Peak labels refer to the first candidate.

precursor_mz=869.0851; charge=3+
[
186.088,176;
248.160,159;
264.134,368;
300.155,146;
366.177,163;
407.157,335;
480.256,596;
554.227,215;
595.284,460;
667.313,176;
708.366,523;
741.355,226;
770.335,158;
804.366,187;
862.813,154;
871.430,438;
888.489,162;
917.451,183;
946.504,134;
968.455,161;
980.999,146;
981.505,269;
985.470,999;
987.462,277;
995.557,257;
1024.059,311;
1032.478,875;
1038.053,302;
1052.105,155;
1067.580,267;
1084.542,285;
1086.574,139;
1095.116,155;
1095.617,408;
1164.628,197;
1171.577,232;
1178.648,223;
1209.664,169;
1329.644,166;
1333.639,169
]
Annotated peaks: 480.256 (y4), 595.284 (y5), 708.366 (y6), 871.430 (y7), 985.470 (y8), 1084.542 (y9), 1171.577 (y10), 1329.644 (y12), 407.157 (b3), 554.227 (b4), 667.313 (b5), 804.366 (b6), 917.451 (b7), 1032.478 (b8), 968.455 (y8-17), 264.134 (a2), 366.177 (internal HLD)
Potential peptides: {"[+57.0215]-SFDFIHLDPFGTSVNYLDSAFR": 0.65, "SFD[+57.0215]FIHLDPFGTSVNYLDSAFR": 0.05}

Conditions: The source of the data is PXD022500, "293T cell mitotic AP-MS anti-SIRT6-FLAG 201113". Source species: Homo sapiens. Recorded for this sample: strain: HEK293T; material: cells; treatment: paclitaxel (mitotic arrest); time: mitosis; medium: DMEM with 10% fetal bovine serum; extract: anti-FLAG immunoprecipitation, in-gel digest. The digestion used trypsin. Spectra from Q Exactive HF, fragmentation method HCD.